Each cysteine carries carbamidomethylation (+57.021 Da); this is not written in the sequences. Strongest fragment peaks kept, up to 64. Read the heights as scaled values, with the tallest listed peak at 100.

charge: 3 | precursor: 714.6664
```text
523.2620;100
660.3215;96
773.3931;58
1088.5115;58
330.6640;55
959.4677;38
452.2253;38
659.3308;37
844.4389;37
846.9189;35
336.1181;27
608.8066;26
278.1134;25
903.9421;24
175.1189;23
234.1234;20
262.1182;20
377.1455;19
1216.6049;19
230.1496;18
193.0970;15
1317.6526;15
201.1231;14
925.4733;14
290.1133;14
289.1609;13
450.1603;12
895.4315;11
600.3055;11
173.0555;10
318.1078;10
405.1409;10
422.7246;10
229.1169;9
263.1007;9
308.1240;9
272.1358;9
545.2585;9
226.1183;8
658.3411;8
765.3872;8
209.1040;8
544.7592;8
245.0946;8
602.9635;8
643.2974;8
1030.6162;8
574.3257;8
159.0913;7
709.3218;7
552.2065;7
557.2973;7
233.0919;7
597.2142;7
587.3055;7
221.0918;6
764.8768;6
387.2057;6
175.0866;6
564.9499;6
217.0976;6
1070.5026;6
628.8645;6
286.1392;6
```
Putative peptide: DGYNFDLTKEDALHAYNR
Match probability: 99%
Could also be: -
Chemical formula: C94H136N26O32
Theoretical neutral mass: 2140.9814 Da
Precursor mass error: -1.9 ppm
Intensity explained: 80%
Bonds covered: 14 of 17
Protein's organism: Ruegeria pomeroyi
Measured neutral mass: 2140.977 Da
Residues whose order the peaks leave open: D1-G2, F5-L7
Fragment annotation: b2 at 173.0555, y1 at 175.1189, internal-GY-CO at 193.0970, internal-DL-CO at 201.1231, internal-HA at 209.1040, internal-GY at 221.0918, internal-DL at 229.1169, internal-TK at 230.1496, internal-NF-CO at 234.1234, internal-NF at 262.1182, internal-FD at 263.1007, y2-NH3 at 272.1358, internal-YN at 278.1134, y2 at 289.1609, a3 at 308.1240, b3-H2O at 318.1078, y5 2+ at 330.6640, b3 at 336.1181, internal-NFD at 377.1455, y6 2+ at 387.2057, y7 2+ at 422.7246, b4 at 450.1603, y3 at 452.2253, y4 at 523.2620, y9 2+ at 544.7592, y9 2+ M+1 at 545.2585, y15 3+ at 602.9635, y10 2+ at 608.8066, y5-NH3 at 643.2974, y11 2+ at 659.3308, y5 at 660.3215, y13-NH3 2+ at 764.8768, y7 at 844.4389, y14 2+ at 846.9189, y15-NH3 2+ at 895.4315, y15 2+ at 903.9421, y8 at 959.4677, y9-H2O at 1070.5026, y9 at 1088.5115, y10 at 1216.6049, y11 at 1317.6526

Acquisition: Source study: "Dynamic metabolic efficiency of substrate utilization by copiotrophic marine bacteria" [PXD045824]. The study covers Alteromonas macleodii and Ruegeria pomeroyi DSS-3. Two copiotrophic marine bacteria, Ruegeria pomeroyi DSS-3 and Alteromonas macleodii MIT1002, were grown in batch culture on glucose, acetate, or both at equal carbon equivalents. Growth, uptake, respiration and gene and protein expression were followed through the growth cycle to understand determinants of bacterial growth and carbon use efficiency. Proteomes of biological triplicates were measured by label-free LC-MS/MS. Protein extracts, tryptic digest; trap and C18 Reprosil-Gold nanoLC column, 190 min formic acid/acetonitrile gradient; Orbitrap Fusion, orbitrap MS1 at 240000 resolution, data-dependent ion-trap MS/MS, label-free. Conditions of this sample: strain: DSS-3; material: cells; medium: glucose + acetate. The sample was digested using trypsin. Data were collected on Orbitrap Fusion.